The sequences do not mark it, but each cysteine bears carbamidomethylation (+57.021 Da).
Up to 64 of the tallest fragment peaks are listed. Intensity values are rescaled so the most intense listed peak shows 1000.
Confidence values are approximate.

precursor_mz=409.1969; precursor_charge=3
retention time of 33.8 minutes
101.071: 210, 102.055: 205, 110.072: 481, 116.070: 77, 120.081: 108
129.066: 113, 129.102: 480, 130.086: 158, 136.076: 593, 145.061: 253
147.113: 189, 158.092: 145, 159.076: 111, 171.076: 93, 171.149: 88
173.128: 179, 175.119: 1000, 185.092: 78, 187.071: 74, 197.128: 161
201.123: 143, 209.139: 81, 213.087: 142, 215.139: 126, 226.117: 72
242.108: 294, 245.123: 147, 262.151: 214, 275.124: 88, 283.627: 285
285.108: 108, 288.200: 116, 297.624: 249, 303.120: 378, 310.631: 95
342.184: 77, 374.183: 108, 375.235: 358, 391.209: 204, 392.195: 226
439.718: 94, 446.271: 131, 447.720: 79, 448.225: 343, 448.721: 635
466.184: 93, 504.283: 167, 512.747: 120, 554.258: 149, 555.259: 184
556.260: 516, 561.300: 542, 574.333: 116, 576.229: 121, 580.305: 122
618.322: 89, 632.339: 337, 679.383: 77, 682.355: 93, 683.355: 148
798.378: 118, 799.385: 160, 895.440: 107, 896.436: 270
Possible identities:
1. (+27.99)-HHYQAGESLR, probable
Modifications: formylation on the N-terminus
Matched intensity: 40%
What each peak is:
175.119 y1
136.076 Imm-Y
561.300 y5
110.072 Imm-H
303.120 b2
375.235 y3
632.339 y6
297.624 b4++
101.071 Imm-Q
102.055 Imm-E
504.283 y4
158.092 y1-NH3
576.229 b4-H2O
288.200 y2
285.108 b2-H2O
466.184 b3
275.124 a2

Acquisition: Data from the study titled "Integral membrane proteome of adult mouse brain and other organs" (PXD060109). The sample under study is from Mus musculus. Cleaved with trypsin.